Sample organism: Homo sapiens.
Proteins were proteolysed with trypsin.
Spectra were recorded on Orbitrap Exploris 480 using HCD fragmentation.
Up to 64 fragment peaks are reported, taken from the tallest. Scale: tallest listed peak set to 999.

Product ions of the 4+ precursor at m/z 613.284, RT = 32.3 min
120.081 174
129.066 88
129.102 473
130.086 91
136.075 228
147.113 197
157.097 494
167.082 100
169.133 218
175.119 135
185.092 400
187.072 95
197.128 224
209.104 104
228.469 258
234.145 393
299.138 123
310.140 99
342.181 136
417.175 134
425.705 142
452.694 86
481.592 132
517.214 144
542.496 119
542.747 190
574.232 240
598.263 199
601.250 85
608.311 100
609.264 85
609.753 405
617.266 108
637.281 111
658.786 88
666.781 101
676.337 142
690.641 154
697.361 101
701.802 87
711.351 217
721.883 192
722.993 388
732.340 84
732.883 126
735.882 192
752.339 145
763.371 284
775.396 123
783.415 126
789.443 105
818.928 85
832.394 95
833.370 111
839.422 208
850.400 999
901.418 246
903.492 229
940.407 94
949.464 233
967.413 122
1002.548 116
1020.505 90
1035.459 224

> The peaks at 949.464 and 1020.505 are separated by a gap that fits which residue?
Between the peaks lies a gap of 71.041, matching alanine (A), for which the residue mass is 71.037.

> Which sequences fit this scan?
1. VPSPPDEHQEAENAVSSGNRDSK 99%

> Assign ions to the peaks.
129.102 [y1-H2O+], 130.086 [y1-NH3+], 147.113 [y1+], 169.133 [a2+], 197.128 [b2+], 234.145 [y2+], 310.140 [internal PPD], 425.705 [y8++], 542.496 [y20++++], 542.747 [y20++++ M+1], 658.786 [b12++], 676.337 [y6+], 690.641 [y19+++], 722.993 [y20+++], 732.340 [y14++], 763.371 [y7+], 832.394 [y8-H2O+], 833.370 [y8-NH3+], 850.400 [y8+], 949.464 [y9+], 1020.505 [y10+], 1035.459 [y19++]